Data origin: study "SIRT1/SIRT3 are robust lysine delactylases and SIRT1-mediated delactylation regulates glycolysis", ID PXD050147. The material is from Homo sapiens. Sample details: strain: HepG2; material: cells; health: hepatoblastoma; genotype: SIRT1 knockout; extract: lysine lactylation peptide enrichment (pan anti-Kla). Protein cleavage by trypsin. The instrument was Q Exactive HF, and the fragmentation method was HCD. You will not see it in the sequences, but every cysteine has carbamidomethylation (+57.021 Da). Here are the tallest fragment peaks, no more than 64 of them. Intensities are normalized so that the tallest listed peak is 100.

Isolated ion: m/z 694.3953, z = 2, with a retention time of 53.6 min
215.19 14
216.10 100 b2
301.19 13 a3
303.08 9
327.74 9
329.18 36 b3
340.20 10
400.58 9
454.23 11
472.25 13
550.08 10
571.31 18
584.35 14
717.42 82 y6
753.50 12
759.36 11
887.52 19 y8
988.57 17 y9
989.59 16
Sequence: TNLATGIPSSK[Lactyl]VK (confidence 0.35)
Measured neutral mass: 1386.776 Da